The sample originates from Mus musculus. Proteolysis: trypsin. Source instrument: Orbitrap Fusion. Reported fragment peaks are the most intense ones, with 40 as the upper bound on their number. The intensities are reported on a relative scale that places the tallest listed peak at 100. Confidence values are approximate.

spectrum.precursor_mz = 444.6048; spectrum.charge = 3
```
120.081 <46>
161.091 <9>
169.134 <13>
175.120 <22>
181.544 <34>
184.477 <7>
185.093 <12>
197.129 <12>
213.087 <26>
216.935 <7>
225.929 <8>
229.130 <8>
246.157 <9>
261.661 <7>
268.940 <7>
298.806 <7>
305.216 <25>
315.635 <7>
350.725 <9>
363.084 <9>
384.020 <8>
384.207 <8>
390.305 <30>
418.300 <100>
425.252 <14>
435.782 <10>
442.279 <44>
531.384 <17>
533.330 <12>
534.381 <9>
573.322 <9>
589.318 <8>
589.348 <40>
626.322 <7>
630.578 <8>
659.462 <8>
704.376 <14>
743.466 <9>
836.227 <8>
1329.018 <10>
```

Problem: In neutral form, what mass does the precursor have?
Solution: Subtract 1.00728 from the m/z and multiply the result by 3: 1330.793 Da.

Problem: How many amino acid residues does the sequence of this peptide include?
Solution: 9 residues in total.

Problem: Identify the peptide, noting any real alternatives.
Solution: [+304.2071]-LIPDFPVAR
Reliability: 99%
Next best: none

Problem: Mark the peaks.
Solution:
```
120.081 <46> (imm. F)
161.091 <9> (none)
169.134 <13> (int. PV-CO)
175.120 <22> (y1)
181.544 <34> (none)
184.477 <7> (none)
185.093 <12> (int. PD-CO)
197.129 <12> (int. PV)
213.087 <26> (int. PD)
216.935 <7> (none)
225.929 <8> (none)
229.130 <8> (y2-NH3)
246.157 <9> (y2)
261.661 <7> (none)
268.940 <7> (none)
298.806 <7> (none)
305.216 <25> (intact tag)
315.635 <7> (none)
350.725 <9> (none)
363.084 <9> (none)
384.020 <8> (none)
384.207 <8> (none)
390.305 <30> (a1)
418.300 <100> (b1)
425.252 <14> (y4-NH3)
435.782 <10> (none)
442.279 <44> (y4)
531.384 <17> (b2)
533.330 <12> (none)
534.381 <9> (none)
573.322 <9> (none)
589.318 <8> (none)
589.348 <40> (y5)
626.322 <7> (none)
630.578 <8> (none)
659.462 <8> (none)
704.376 <14> (y6)
743.466 <9> (b4)
836.227 <8> (none)
1329.018 <10> (none)
```